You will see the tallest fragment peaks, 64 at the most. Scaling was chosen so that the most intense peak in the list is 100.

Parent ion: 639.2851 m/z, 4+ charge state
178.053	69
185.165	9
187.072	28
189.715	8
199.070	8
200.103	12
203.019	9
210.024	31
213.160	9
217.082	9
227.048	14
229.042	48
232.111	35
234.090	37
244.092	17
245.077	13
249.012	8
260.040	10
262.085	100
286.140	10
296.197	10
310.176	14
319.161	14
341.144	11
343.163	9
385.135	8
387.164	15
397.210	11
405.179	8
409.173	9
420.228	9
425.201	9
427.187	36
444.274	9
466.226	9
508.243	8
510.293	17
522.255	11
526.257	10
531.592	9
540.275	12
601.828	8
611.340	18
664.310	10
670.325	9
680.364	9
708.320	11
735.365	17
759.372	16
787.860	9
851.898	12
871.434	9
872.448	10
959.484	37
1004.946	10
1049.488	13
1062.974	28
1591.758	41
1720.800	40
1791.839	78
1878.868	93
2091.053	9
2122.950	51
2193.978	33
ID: TC[Carbamidomethyl]VADESAENC[Carbamidomethyl]DKSLH[Carbamidomethyl]TLFGDK, uncertain, 40% or TC[Carbamidomethyl]VADESAENC[Carbamidomethyl]DK[Carbamidomethyl]SLHTLFGDK, outside chance, 25% or something else, outside chance, 35%
The site of the modification is ambiguous.
Annotated peaks for the first candidate: 187.072 (int. AD); 199.070 (int. ES-18); 217.082 (int. ES); 234.090 (a2); 244.092 (int. EN); 245.077 (int. DE); 262.085 (b2); 286.140 (int. VAD); 319.161 (y3); 466.226 (y4); 601.828 (y10(2+)); 680.364 (y6); 708.320 (y18(3+)); 787.860 (y13-17(2+)); 851.898 (y14-18(2+)); 1591.758 (y13); 1720.800 (y14); 1791.839 (y15); 1878.868 (y16); 2122.950 (y18); 2193.978 (y19)

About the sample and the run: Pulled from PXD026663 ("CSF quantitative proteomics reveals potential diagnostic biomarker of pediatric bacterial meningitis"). Organism: Homo sapiens. The sample: material: cerebrospinal fluid. Protease for the digest: trypsin. Acquisition was done on Q Exactive. The peak lists were processed by MaxQuant, which moves fragments of known charge to their 1+ m/z.